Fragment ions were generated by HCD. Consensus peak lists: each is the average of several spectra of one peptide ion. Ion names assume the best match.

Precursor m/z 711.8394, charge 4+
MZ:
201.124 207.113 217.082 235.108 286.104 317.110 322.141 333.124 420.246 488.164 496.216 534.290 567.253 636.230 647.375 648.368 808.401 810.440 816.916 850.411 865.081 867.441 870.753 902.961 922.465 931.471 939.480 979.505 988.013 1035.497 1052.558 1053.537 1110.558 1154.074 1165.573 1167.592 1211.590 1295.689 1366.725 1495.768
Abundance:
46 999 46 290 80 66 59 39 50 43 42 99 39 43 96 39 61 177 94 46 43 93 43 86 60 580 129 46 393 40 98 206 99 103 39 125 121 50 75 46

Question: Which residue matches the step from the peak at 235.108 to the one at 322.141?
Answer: The gap equals 87.033 and corresponds to serine (S), which has a residue mass of 87.032.

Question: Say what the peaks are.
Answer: 420.246 = y4; 534.290 = y5 +N; 647.375 = y6 +L; 810.440 = y7 +Y; 939.480 = y8 +E; 1052.558 = y9 +L; 1167.592 = y10 +D; 1295.689 = y11 +K; 1366.725 = y12 +A; 1495.768 = y13 +E; 816.916 = y14++ +H; 867.441 = y15++ +T; 902.961 = y16++ +A; 931.471 = y17++ +G; 988.013 = y18++ +L; 1053.537 = y19++ +M; 1110.558 = y20++ +N; 1154.074 = y21++ +S; 1211.590 = y22++ +D; 870.753 = y24+++ +ST; 235.108 = b2 +AY; 322.141 = b3 +S; 808.401 = y14-NH3++; 979.505 = y18-NH3++; 207.113 = a2; 217.082 = internal TD; 317.110 = internal DSN; 333.124 = internal SNM; 648.368 = y6 isotope

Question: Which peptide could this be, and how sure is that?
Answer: AYSTDSNMLGATHEAKDLEYLNSSVK, probability 0.99

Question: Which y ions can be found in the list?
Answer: y4, y5, y6, y7, y8, y9, y10, y11, y12, y13, y14, y15, y16, y17, y18, y19, y20, y21, y22 and y24.

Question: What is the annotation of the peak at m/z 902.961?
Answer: m/z 902.961 corresponds to y16++, i.e. the last 16 residues (ATHEAKDLEYLNSSVK), charge 2+.

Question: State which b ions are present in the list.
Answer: b2 and b3.